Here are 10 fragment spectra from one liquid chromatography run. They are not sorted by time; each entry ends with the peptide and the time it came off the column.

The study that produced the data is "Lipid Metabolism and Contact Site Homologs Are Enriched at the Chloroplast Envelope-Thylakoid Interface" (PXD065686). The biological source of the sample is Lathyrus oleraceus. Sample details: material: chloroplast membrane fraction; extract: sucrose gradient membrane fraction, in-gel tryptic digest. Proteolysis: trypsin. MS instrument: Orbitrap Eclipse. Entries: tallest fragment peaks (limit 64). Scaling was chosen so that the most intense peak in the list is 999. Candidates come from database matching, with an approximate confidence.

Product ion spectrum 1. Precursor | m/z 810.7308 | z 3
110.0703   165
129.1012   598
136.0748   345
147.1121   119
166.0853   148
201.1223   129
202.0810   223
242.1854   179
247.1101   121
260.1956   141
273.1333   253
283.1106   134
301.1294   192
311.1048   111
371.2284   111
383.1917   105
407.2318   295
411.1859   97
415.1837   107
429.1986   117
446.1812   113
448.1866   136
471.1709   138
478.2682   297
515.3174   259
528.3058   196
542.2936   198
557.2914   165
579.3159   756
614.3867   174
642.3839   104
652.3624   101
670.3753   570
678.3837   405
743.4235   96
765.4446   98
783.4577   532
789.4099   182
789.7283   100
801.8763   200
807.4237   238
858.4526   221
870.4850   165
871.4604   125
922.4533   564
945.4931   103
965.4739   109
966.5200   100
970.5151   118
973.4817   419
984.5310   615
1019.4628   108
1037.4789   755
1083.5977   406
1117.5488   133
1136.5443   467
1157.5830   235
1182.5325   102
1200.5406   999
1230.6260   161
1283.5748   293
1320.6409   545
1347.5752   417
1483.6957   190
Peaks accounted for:
* 147.1121 = y1
* 260.1956 = y2
* 407.2318 = y3
* 478.2682 = y4
* 579.3159 = y5
* 678.3837 = y6
* 807.4237 = y7
* 922.4533 = y8
* 1037.4789 = y9
* 1200.5406 = y10
* 1347.5752 = y11
* 242.1854 = b2
* 371.2284 = b3
* 557.2914 = b5
* 670.3753 = b6
* 783.4577 = b7
* 870.4850 = b8
* 984.5310 = b9
* 1083.5977 = b10
* 1230.6260 = b11
* 129.1012 = y1-18
* 515.3174 = y5-64
* 614.3867 = y6-64
* 743.4235 = y7-64
* 789.4099 = y7-18
* 858.4526 = y8-64
* 973.4817 = y9-64
* 1019.4628 = y9-18
* 1136.5443 = y10-64
* 1182.5325 = y10-18
* 1283.5748 = y11-64
* 652.3624 = b6-18
* 765.4446 = b7-18
* 966.5200 = b9-18
* 642.3839 = a6
* 201.1223 = int IS
* 202.0810 = int SN
* 247.1101 = int VM[+15.9949]
* 283.1106 = int M[+15.9949]Y-28
* 311.1048 = int M[+15.9949]Y
* 429.1986 = int EEGL
* 448.1866 = int SNVM[+15.9949]
* 136.0748 = Imm-Y
Match: LKEEGLISNVM[+15.9949]YDDEVTAM[+15.9949]LK [confident]
Elution time: 76.0 minutes

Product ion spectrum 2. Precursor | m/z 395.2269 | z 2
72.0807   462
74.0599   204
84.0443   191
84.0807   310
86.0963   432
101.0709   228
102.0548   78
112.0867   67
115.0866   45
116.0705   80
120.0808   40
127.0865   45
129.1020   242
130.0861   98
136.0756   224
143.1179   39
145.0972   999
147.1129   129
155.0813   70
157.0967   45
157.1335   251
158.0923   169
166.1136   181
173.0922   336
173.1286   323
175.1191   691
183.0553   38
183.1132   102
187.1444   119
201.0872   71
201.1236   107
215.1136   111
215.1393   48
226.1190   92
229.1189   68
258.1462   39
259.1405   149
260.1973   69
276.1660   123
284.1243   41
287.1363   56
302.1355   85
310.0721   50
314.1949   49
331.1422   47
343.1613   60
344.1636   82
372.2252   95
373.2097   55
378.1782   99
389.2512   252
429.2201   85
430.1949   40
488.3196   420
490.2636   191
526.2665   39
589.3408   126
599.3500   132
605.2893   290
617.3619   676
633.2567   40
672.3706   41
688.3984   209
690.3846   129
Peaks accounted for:
* 175.1191 = y1
* 276.1660 = y2
* 389.2512 = y3
* 488.3196 = y4
* 617.3619 = y5
* 688.3984 = y6
* 173.0922 = b2
* 302.1355 = b3
* 158.0923 = y1-17
* 259.1405 = y2-17
* 372.2252 = y3-17
* 599.3500 = y5-18
* 155.0813 = b2-18
* 284.1243 = b3-18
* 74.0599 = a1
* 145.0972 = a2
* 187.1444 = int LT-28
* 201.0872 = int AE
* 201.1236 = int EV-28
* 215.1393 = int LT
* 229.1189 = int EV
* 72.0807 = Imm-V
* 84.0443 = Imm-E-18
* 86.0963 = Imm-L/I
* 102.0548 = Imm-E
* 112.0867 = Imm-R-17
Match: TAEVLTR [confident]
Elution time: 16.4 minutes

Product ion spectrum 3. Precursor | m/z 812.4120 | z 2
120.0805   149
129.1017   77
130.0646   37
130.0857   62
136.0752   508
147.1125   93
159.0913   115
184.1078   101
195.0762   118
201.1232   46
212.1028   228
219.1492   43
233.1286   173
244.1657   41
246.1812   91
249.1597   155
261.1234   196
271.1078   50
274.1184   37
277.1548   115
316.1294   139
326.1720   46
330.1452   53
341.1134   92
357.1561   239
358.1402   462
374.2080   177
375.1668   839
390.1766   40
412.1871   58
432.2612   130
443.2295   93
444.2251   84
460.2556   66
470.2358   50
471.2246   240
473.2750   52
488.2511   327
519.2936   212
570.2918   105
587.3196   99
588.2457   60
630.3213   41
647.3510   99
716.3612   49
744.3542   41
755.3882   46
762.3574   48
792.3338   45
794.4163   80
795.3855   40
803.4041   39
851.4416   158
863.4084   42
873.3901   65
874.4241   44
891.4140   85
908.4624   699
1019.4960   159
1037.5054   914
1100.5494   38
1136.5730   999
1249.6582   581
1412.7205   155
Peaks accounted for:
* 147.1125 = y1
* 246.1812 = y2
* 432.2612 = y3
* 519.2936 = y4
* 647.3510 = y5
* 794.4163 = y6
* 851.4416 = y7
* 908.4624 = y8
* 1037.5054 = y9
* 1136.5730 = y10
* 1249.6582 = y11
* 1412.7205 = y12
* 755.3882 = y13^2
* 212.1028 = b2
* 375.1668 = b3
* 488.2511 = b4
* 587.3196 = b5
* 716.3612 = b6
* 129.1017 = y1-18
* 130.0857 = y1-17
* 630.3213 = y5-17
* 1019.4960 = y9-18
* 195.0762 = b2-17
* 357.1561 = b3-18
* 358.1402 = b3-17
* 470.2358 = b4-18
* 471.2246 = b4-17
* 570.2918 = b5-17
* 184.1078 = a2
* 460.2556 = a4
* 803.4041 = p-18^2
* 233.1286 = int PY-28
* 249.1597 = int YL-28
* 261.1234 = int PY
* 274.1184 = int SW
* 277.1548 = int YL
* 374.2080 = int PYL
* 390.1766 = int GGFQ
* 473.2750 = int PYLV
* 120.0805 = Imm-F
* 136.0752 = Imm-Y
* 159.0913 = Imm-W
Match: NPYLVEGGFQSWVK [confident]
Elution time: 84.8 minutes

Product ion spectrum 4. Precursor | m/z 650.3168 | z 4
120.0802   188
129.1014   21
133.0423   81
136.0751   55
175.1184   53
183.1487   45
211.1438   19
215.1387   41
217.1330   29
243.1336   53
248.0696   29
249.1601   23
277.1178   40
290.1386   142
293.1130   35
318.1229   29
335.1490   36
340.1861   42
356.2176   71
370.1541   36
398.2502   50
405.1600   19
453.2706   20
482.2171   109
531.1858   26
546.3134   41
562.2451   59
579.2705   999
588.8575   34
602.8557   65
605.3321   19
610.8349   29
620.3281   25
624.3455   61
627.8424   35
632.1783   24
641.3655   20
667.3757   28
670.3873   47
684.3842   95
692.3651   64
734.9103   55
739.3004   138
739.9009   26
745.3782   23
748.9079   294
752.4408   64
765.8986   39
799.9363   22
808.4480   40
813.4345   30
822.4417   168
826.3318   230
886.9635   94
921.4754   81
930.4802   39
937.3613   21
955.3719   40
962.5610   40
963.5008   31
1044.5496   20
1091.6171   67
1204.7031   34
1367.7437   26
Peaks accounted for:
* 175.1184 = y1
* 335.1490 = y2
* 482.2171 = y3
* 579.2705 = y4
* 290.1386 = y4^2
* 739.3004 = y5
* 370.1541 = y5^2
* 826.3318 = y6
* 955.3719 = y7
* 398.2502 = b4
* 624.3455 = b6
* 752.4408 = b7
* 1091.6171 = b10
* 546.3134 = b10^2
* 1204.7031 = b11
* 602.8557 = b11^2
* 684.3842 = b12^2
* 748.9079 = b13^2
* 822.4417 = b14^2
* 886.9635 = b15^2
* 930.4802 = b16^2
* 318.1229 = y2-17
* 562.2451 = y4-17
* 405.1600 = y6-17^2
* 937.3613 = y7-18
* 739.9009 = b13-18^2
* 813.4345 = b14-18^2
* 921.4754 = b16-18^2
* 183.1487 = int PI-28
* 211.1438 = int PI
* 215.1387 = int IE-28
* 243.1336 = int IE
* 248.0696 = int SC[+57.0215]
* 277.1178 = int EF
* 293.1130 = int YE
* 340.1861 = int PIE
* 356.2176 = int IEI
* 453.2706 = int PIEI
* 745.3782 = int PIEIYE
* 120.0802 = Imm-F
* 133.0423 = Imm-C(cam)
* 136.0751 = Imm-Y
Match: LGARPEKPIEIYEFESC[+57.0215]PFC[+57.0215]R [confident]
Elution time: 74.6 minutes

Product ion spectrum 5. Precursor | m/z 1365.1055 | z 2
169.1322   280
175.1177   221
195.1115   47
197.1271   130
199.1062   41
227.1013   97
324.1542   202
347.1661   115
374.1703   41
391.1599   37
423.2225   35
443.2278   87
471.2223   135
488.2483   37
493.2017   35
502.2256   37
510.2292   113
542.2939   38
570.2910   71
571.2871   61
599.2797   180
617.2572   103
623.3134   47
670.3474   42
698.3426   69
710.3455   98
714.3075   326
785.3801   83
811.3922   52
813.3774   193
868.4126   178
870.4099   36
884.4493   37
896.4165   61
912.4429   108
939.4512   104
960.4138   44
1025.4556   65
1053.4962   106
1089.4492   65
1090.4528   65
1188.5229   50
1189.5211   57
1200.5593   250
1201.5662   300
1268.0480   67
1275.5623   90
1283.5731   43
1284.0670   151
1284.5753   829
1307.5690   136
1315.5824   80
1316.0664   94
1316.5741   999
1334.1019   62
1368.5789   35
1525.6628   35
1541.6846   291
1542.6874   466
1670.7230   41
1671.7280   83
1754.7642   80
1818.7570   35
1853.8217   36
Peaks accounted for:
* 175.1177 = y1
* 347.1661 = y3
* 510.2292 = y4
* 623.3134 = y5
* 710.3455 = y6
* 811.3922 = y7
* 868.4126 = y8
* 939.4512 = y9
* 1053.4962 = y10
* 1200.5593 = y11
* 1315.5824 = y12
* 1541.6846 = y14
* 1670.7230 = y15
* 197.1271 = b2
* 423.2225 = b4
* 570.2910 = b5
* 698.3426 = b6
* 813.3774 = b7
* 912.4429 = b8
* 1188.5229 = b10
* 493.2017 = y4-17
* 714.3075 = y13-17^2
* 169.1322 = a2
* 542.2939 = a5
* 785.3801 = a7
* 884.4493 = a8
* 324.1542 = int PPE
* 374.1703 = int PEF
* 391.1599 = int FQD
* 471.2223 = int PPEF
* 502.2256 = int PEFQ
* 599.2797 = int PPEFQ
* 617.2572 = int PEFQD
* 1189.5211 = b10 M+1
* 1201.5662 = y11 M+1
* 1542.6874 = y14 M+1
* 1671.7280 = y15 M+1
Match: VPPEFQDVM[+15.9949]EPEDFNAGTSLYGDR [confident]
Elution time: 84.2 minutes

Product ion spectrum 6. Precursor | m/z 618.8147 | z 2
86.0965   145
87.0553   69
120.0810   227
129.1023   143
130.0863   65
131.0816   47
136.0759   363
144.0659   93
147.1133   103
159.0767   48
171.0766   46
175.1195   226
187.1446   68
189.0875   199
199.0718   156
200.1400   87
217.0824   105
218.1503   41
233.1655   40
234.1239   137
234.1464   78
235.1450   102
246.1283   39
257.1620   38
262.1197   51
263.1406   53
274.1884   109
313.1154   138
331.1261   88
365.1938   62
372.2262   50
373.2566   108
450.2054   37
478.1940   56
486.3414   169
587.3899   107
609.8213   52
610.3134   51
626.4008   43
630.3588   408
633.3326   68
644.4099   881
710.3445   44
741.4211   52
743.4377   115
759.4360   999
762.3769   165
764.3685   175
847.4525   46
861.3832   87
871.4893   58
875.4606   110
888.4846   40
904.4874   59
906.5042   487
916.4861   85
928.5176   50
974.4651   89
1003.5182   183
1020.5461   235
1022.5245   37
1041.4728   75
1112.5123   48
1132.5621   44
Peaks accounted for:
* 175.1195 = y1
* 274.1884 = y2
* 373.2566 = y3
* 486.3414 = y4
* 587.3899 = y5
* 644.4099 = y6
* 759.4360 = y7
* 906.5042 = y8
* 1020.5461 = y9
* 217.0824 = b2
* 331.1261 = b3
* 478.1940 = b4
* 257.1620 = y2-17
* 626.4008 = y6-18
* 741.4211 = y7-18
* 1003.5182 = y9-17
* 199.0718 = b2-18
* 313.1154 = b3-18
* 189.0875 = a2
* 131.0816 = int GT-28
* 159.0767 = int GT
* 234.1239 = int NF-28
* 262.1197 = int NF
* 86.0965 = Imm-L/I
* 87.0553 = Imm-N
* 120.0810 = Imm-F
Match: DTNFDGTLVVR [confident]
Elution time: 61.6 minutes

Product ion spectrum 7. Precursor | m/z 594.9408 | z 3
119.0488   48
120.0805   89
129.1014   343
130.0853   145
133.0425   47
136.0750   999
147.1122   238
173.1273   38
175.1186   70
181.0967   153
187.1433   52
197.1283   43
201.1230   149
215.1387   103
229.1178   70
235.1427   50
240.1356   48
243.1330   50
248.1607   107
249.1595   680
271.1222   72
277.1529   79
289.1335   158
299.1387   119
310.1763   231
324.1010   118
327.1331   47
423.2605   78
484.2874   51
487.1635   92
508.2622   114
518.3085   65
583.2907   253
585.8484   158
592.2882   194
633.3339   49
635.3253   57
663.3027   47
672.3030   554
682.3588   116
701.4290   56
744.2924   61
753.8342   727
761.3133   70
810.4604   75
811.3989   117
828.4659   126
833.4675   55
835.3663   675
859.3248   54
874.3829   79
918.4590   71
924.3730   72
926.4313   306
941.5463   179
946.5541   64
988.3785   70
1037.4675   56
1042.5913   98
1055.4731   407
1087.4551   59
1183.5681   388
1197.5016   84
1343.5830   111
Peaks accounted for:
* 147.1122 = y1
* 310.1763 = y2
* 423.2605 = y3
* 583.2907 = y4
* 682.3588 = y5
* 811.3989 = y6
* 926.4313 = y7
* 1055.4731 = y8
* 1183.5681 = y9
* 592.2882 = y9^2
* 672.3030 = y10^2
* 753.8342 = y11^2
* 835.3663 = y12^2
* 277.1529 = b2
* 129.1014 = y1-18
* 130.0853 = y1-17
* 1037.4675 = y8-18
* 663.3027 = y10-18^2
* 249.1595 = a2
* 201.1230 = int EV-28
* 229.1178 = int EV
* 289.1335 = int C[+57.0215]K
* 299.1387 = int YY-28
* 324.1010 = int YC[+57.0215]
* 327.1331 = int YY
* 487.1635 = int YYC[+57.0215]
* 133.0425 = Imm-C(cam)
* 136.0750 = Imm-Y
Match: IYYC[+57.0215]KEDEVC[+57.0215]LYK [confident]
Elution time: 49.7 minutes

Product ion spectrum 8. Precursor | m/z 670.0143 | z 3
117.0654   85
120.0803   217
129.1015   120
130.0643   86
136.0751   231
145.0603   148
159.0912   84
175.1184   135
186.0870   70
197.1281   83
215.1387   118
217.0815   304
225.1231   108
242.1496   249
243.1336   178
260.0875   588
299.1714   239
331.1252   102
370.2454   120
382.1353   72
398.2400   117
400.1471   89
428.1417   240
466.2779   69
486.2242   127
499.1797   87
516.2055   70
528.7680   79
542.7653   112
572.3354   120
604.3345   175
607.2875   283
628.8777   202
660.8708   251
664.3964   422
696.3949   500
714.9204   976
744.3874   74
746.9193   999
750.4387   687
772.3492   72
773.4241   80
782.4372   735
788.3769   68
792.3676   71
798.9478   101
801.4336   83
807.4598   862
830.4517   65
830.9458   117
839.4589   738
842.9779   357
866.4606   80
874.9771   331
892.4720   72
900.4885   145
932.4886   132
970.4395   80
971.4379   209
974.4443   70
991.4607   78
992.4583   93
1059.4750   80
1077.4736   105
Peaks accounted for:
* 175.1184 = y1
* 466.2779 = y8^2
* 604.3345 = y10^2
* 660.8708 = y11^2
* 696.3949 = y12^2
* 746.9193 = y13^2
* 782.4372 = y14^2
* 839.4589 = y15^2
* 874.9771 = y16^2
* 932.4886 = y17^2
* 145.0603 = b2
* 260.0875 = b3
* 331.1252 = b4
* 516.2055 = b6
* 1077.4736 = b11
* 801.4336 = y7-17
* 572.3354 = y10-64^2
* 628.8777 = y11-64^2
* 664.3964 = y12-64^2
* 714.9204 = y13-64^2
* 750.4387 = y14-64^2
* 773.4241 = y14-18^2
* 807.4598 = y15-64^2
* 830.4517 = y15-18^2
* 830.9458 = y15-17^2
* 842.9779 = y16-64^2
* 866.4606 = y16-17^2
* 900.4885 = y17-64^2
* 428.1417 = b5-17
* 499.1797 = b6-17
* 1059.4750 = b11-18
* 117.0654 = a2
* 186.0870 = int AN
* 215.1387 = int EL-28
* 225.1231 = int EL-18
* 242.1496 = int LGA
* 243.1336 = int EL
* 120.0803 = Imm-F
Match: SGDANATALFELGAVM[+15.9949]LRR [confident]
Elution time: 84.9 minutes

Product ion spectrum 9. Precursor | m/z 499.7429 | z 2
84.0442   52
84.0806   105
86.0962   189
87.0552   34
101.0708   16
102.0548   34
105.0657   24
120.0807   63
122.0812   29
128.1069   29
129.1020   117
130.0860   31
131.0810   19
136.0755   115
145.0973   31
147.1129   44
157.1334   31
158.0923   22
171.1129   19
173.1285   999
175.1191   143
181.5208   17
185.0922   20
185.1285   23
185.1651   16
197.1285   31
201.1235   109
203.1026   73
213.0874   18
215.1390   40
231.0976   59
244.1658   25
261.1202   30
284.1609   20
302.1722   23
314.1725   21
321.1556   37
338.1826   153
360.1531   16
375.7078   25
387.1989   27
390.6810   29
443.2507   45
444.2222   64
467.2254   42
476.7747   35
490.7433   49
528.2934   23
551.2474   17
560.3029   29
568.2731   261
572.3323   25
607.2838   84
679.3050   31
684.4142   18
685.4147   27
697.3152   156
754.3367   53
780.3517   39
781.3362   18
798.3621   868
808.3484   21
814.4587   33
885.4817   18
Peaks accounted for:
* 175.1191 = y1
* 338.1826 = y2
* 467.2254 = y3
* 568.2731 = y4
* 697.3152 = y5
* 798.3621 = y6
* 201.1235 = b2
* 302.1722 = b3
* 158.0923 = y1-17
* 321.1556 = y2-17
* 551.2474 = y4-17
* 679.3050 = y5-18
* 780.3517 = y6-18
* 781.3362 = y6-17
* 390.6810 = y6-18^2
* 284.1609 = b3-18
* 173.1285 = a2
* 490.7433 = p-18^2
* 197.1285 = int IT-18
* 203.1026 = int TE-28
* 213.0874 = int TE-18
* 215.1390 = int IT
* 231.0976 = int TE
* 84.0442 = Imm-E-18
* 86.0962 = Imm-L/I
* 102.0548 = Imm-E
* 136.0755 = Imm-Y
Match: SITETEYR [confident]
Elution time: 19.1 minutes

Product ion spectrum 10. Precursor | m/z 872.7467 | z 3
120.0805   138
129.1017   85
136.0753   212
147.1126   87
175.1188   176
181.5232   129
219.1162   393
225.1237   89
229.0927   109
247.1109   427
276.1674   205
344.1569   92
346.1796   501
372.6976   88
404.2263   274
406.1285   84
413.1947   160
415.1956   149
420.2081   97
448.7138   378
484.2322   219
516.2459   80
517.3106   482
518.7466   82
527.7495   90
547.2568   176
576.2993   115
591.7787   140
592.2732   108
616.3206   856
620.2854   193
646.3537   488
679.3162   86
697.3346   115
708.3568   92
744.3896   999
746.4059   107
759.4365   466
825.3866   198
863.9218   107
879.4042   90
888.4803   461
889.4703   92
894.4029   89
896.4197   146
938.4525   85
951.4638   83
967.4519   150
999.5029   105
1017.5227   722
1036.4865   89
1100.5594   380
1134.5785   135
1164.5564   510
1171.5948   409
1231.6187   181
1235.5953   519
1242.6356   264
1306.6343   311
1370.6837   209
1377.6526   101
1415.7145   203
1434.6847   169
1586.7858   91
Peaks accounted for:
* 175.1188 = y1
* 276.1674 = y2
* 404.2263 = y3
* 517.3106 = y4
* 646.3537 = y5
* 759.4365 = y6
* 888.4803 = y7
* 1017.5227 = y8
* 1164.5564 = y9
* 1235.5953 = y10
* 1306.6343 = y11
* 1434.6847 = y13
* 247.1109 = b2
* 346.1796 = b3
* 825.3866 = b7
* 896.4197 = b8
* 967.4519 = b9
* 999.5029 = y8-18
* 1100.5594 = y9-64
* 1171.5948 = y10-64
* 1242.6356 = y11-64
* 951.4638 = y19-18^2
* 516.2459 = b5-18
* 679.3162 = b6-18
* 1036.4865 = b10-18
* 219.1162 = a2
* 406.1285 = int M[+15.9949]EE
* 136.0753 = Imm-Y
Match: M[+15.9949]VVSTYQAASGAGAAAM[+15.9949]EELELQTR [confident]
Elution time: 77.3 minutes